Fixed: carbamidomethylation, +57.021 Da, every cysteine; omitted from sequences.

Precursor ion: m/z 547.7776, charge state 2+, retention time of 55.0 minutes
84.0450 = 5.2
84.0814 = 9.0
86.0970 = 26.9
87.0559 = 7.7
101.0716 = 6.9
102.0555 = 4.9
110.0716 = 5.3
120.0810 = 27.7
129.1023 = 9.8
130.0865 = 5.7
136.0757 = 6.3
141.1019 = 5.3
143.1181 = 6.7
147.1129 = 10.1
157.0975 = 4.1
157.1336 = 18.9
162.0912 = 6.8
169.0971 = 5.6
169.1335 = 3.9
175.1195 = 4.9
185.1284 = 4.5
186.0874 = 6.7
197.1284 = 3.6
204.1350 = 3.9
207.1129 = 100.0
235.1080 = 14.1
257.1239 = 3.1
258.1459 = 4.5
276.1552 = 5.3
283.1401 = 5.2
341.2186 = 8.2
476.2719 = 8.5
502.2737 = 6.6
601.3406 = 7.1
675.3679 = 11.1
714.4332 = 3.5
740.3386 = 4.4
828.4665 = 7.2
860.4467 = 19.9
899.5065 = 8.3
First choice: SFGQAQSLEK (almost certain)
Calculated monoisotopic mass: 1093.5404 Da
Intensity explained: 67%
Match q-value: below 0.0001
Protein: adenylate kinase (LOC100818830, I1MI09)
Protein positions: 173-182
Organism: Glycine max
Measured neutral mass: 1093.541 Da
Order not fixed by the main ion series: S1-F2, G3-Q4, A5-Q6, S7-L8
Fragment matches:
84.0450  immonium E-H2O
84.0814  immonium K-NH3
86.0970  immonium L/I
101.0716  immonium Q
102.0555  immonium E
120.0810  immonium F
129.1023  y1-H2O
130.0865  y1-NH3
147.1129  y1
186.0874  internal-GQ
207.1129  a2
235.1080  b2
257.1239  internal-GQA
258.1459  y2-H2O
276.1552  y2
476.2719  y4
675.3679  y6
860.4467  y8

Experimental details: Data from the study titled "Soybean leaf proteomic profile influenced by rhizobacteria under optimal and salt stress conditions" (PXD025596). Taxonomy: Glycine max. Sample details: material: leaf; setting: growth chamber, vermiculite; time: 28 days after planting. Protease for the digest: trypsin. The data come from Q Exactive HF.